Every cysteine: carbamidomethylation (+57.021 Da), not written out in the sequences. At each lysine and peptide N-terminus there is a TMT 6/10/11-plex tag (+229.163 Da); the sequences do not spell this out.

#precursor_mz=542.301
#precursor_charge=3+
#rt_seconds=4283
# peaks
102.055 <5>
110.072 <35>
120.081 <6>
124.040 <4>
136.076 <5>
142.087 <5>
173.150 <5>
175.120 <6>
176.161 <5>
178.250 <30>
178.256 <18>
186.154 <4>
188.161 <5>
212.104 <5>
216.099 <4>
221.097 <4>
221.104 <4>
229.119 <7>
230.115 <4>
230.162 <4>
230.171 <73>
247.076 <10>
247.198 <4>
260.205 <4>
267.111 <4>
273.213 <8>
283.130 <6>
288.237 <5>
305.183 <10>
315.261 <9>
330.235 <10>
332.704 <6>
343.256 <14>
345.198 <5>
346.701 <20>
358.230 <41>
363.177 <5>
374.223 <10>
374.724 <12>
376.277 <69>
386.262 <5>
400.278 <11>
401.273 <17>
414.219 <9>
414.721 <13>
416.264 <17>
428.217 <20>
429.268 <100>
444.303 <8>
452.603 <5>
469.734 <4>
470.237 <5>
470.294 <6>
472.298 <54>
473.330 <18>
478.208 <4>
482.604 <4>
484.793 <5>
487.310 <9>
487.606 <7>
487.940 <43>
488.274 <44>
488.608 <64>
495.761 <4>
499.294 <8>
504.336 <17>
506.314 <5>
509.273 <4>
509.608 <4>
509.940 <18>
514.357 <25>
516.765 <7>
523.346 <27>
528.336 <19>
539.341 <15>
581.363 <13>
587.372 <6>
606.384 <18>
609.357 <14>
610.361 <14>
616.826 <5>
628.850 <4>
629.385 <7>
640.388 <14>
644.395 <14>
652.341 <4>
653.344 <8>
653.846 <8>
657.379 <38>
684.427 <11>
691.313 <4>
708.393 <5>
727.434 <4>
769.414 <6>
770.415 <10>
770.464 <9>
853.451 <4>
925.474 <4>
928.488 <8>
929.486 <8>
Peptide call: GIQELM[Oxidation]GM[Oxidation]QK (good, 90%)
Mods: oxidation on M6 and oxidation on M8
Monoisotopic mass: 1623.8730 Da
Share of listed intensity explained: 22%
Bonds covered: 7 of 9
Ion assignments: E immonium = 102.055, cleaved tag = 230.171, y1 = 376.277, b2 = 400.278, y5++ = 428.217, y2-NH3 = 487.310, y2 = 504.336, b3 = 528.336, y3-CH4SO = 587.372, a4 = 629.385, y4-CH4SO = 644.395, b4 = 657.379, y4 = 708.393, b5 = 770.464

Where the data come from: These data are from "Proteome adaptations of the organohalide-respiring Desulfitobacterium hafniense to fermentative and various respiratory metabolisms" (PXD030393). The sample originates from Desulfitobacterium hafniense DCB-2. Sample details: strain: DCB-2; material: cells; extract: OFF-Gel peptide fraction; fraction: 04. The digest was prepared with trypsin. Mass spectrometer: Orbitrap Fusion Lumos. Fragmentation method: HCD.